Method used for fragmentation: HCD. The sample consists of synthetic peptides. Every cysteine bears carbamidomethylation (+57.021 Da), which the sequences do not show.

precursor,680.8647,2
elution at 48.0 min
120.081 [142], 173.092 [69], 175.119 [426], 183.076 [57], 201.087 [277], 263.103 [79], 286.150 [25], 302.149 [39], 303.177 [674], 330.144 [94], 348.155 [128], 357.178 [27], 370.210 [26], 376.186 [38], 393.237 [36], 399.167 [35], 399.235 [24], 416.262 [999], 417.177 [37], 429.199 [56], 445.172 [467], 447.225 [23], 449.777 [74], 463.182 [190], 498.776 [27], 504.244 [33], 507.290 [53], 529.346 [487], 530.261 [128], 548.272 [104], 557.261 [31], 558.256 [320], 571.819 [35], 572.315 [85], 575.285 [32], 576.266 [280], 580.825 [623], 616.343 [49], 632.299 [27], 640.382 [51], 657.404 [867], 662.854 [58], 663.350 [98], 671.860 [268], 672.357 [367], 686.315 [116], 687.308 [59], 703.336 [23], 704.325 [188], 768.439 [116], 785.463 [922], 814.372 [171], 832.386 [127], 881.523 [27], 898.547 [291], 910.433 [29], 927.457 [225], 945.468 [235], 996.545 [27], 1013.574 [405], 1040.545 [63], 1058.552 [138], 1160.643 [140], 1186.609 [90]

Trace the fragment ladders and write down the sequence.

The precursor's neutral mass is 1359.715 Da, given m/z 680.8647 and charge 2+.

From a start of water plus a proton (19.018), the y ions read from the C-terminal end:
y1 175.119: +156.101 = R
y2 303.177: +128.058 = Q
y3 416.262: +113.085 = L/I
y4 529.346: +113.084 = L/I
y5 657.404: +128.058 = Q
y6 785.463: +128.059 = Q
y7 898.547: +113.084 = L/I
y8 1013.574: +115.027 = D
y9 1160.643: +147.069 = F
Final y -> MH+: 200.08 = a gap consistent with A + E

b ladder, starting at 1.007 for a proton, read from the N-terminus:
b2 201.087: +200.080 = a gap consistent with A + E
b3 348.155: +147.068 = F
b4 463.182: +115.027 = D
b5 576.266: +113.084 = L/I
b6 704.325: +128.059 = Q
b7 832.386: +128.061 = Q
b8 945.468: +113.082 = L/I
b9 1058.552: +113.084 = L/I
b10 1186.609: +128.057 = Q
(MH+ - H2O) less the final b ion: 156.10 = R

What the steps support is (200.080 Da)FDLQQLLQR; they leave the rest open. Each L may be isoleucine.

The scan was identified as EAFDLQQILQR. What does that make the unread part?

EA weighs 200.080, for the gap of 200.080.
Peptide mass: 1359.715 Da (calculated).

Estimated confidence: 0.99
Ion assignments: 175.119 y1 +R | 303.177 y2 +Q | 416.262 y3 +L | 529.346 y4 +I | 657.404 y5 +Q | 785.463 y6 +Q | 393.237 y6^2 | 898.547 y7 +L | 449.777 y7^2 | 1013.574 y8 +D | 507.290 y8^2 | 1160.643 y9 +F | 580.825 y9^2 | 616.343 y10^2 +A | 201.087 b2 +EA | 348.155 b3 +F | 463.182 b4 +D | 576.266 b5 +L | 704.325 b6 +Q | 832.386 b7 +Q | 945.468 b8 +I | 1058.552 b9 +L | 1186.609 b10 +Q | 286.150 y2-NH3 | 399.235 y3-NH3 | 640.382 y5-NH3 | 768.439 y6-NH3 | 881.523 y7-NH3 | 996.545 y8-NH3 | 498.776 y8-NH3^2 | 571.819 y9-H2O^2 | 572.315 y9-NH3^2 | 183.076 b2-H2O | 330.144 b3-H2O | 445.172 b4-H2O | 558.256 b5-H2O | 686.315 b6-H2O | 814.372 b7-H2O | 927.457 b8-H2O | 1040.545 b9-H2O | 173.092 a2 | 548.272 a5 | 671.860 p-H2O^2 | 672.357 p-NH3^2 | 263.103 int FD | 357.178 int DLQ | 370.210 int LQQ | 376.186 int FDL | 447.225 int AFDL | 504.244 int FDLQ | 120.081 immonium F